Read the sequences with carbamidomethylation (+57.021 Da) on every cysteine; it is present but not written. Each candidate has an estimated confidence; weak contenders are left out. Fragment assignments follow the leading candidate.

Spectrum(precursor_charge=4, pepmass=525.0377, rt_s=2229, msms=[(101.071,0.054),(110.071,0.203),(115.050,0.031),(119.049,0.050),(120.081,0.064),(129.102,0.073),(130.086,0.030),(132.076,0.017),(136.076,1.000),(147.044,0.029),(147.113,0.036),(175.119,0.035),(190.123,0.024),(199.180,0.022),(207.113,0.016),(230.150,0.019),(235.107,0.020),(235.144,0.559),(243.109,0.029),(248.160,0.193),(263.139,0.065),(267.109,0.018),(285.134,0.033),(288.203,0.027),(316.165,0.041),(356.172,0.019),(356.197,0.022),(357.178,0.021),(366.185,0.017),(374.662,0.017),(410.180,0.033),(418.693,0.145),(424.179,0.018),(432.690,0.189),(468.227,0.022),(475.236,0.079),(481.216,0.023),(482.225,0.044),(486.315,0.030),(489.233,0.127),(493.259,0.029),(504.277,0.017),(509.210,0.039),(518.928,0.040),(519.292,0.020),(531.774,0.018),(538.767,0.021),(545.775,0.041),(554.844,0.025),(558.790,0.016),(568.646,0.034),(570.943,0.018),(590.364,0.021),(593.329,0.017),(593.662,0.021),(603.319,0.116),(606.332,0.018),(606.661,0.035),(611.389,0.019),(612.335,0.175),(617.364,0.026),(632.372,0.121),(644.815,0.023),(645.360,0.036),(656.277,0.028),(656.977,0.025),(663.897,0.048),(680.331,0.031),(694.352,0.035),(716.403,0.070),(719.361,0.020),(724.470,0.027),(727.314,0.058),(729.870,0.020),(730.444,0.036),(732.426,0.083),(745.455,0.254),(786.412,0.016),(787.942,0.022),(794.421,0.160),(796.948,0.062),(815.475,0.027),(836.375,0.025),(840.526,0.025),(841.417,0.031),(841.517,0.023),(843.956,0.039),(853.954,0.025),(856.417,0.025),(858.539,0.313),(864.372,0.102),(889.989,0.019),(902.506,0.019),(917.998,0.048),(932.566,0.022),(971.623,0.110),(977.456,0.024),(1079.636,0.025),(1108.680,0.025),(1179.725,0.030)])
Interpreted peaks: 101.071 is imm. Q, 110.071 is imm. H, 115.050 is internal-GG, 120.081 is imm. F, 129.102 is y1-H2O, 130.086 is y1-NH3, 136.076 is imm. Y, 147.113 is y1, 230.150 is y2-H2O, 235.144 is a2, 243.109 is internal-GGQ, 248.160 is y2, 263.139 is b2, 267.109 is internal-EH, 285.134 is internal-HF, 356.172 is internal-HFA, 486.315 is y8^2+, 519.292 is y4, 554.844 is y9^2+, 590.364 is y10^2+, 593.329 is y15^3+, 593.662 is y15^3+ isotope, 612.335 is y16^3+, 632.372 is y5, 645.360 is y17^3+, 663.897 is y11^2+, 732.426 is y12^2+, 745.455 is y6, 787.942 is y13-H2O^2+, 796.948 is y13^2+, 840.526 is y7-H2O, 841.517 is y7-NH3, 858.539 is y7, 917.998 is y16^2+, 971.623 is y8, 1108.680 is y9, 1179.725 is y10
Peptide: YVGGQEHFAHLLILRDTK
Reliability: 99%
Mods: none | Elemental formula: C96H149N27O26 | Precursor mass error: +2.4 ppm | Matched intensity: 62% | Taxon: Homo sapiens | Precursor neutral mass: 2096.122 Da | Order taken from the database: G4-Q5, R15-D16

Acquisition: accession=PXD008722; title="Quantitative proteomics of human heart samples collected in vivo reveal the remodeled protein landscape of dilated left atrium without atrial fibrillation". The sample under study is from Homo sapiens. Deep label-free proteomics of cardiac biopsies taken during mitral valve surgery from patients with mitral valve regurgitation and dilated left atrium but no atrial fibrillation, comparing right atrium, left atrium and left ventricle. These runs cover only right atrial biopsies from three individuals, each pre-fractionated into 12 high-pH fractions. Experimental condition: material: right atrium biopsy; clinical group: mitral valve regurgitation; fraction: 5. The digesting enzyme was trypsin. For these measurements the instrument was Q Exactive and fragmentation was done by HCD.